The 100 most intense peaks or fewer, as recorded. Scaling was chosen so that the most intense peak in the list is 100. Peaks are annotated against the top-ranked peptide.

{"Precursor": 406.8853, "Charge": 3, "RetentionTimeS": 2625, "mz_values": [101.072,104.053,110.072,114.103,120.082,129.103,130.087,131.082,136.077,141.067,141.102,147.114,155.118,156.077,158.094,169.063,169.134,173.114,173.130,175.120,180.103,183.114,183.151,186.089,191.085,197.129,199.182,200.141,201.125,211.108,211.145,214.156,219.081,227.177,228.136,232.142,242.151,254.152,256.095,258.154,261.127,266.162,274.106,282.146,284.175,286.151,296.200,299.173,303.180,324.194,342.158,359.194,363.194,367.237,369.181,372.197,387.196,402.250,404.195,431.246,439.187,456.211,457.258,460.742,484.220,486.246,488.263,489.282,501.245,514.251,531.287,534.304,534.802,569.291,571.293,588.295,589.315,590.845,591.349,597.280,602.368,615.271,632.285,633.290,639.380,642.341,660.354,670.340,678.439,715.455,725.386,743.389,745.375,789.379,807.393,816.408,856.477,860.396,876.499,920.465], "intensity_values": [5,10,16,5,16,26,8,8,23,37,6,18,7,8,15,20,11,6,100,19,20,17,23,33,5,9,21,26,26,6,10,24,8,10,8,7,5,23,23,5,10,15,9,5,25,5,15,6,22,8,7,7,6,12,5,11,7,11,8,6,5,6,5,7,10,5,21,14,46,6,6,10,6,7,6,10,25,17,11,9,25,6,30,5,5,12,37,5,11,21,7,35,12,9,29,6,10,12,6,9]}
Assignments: 147.114 -> y1 +K, 284.175 -> y2 +H, 431.246 -> y3 +F, 488.263 -> y4 +G, 589.315 -> y5 +T, 660.354 -> y6 +A, 807.393 -> y7 +M(+15.99), 404.195 -> y7^2+, 920.465 -> y8 +I, 460.742 -> y8^2+, 186.089 -> b2 +AN, 299.173 -> b3 +I, 129.103 -> y1-H2O, 130.087 -> y1-NH3, 266.162 -> y2-H2O, 571.293 -> y5-H2O, 286.151 -> y5-H2O^2+, 642.341 -> y6-H2O, 743.389 -> y7-CH4SO, 789.379 -> y7-H2O, 372.197 -> y7-CH4SO^2+, 856.477 -> y8-CH4SO, 169.063 -> b2-NH3, 282.146 -> b3-NH3, 158.094 -> a2, 342.158 -> int GFH, 104.053 -> immonium M, 110.072 -> immonium H, 120.082 -> immonium F
Putative IDs:
* ANIIM(+15.99)ATGFHK [very high, 99%]
PTMs: oxidation on M5
Formula: C54H87N15O15S
Calculated monoisotopic mass: 1217.6227 Da
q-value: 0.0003
Residues the ladder does not order: A1-N2

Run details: Proteins were proteolysed with trypsin. The instrument in this experiment was Orbitrap Fusion Lumos; ions were fragmented by HCD.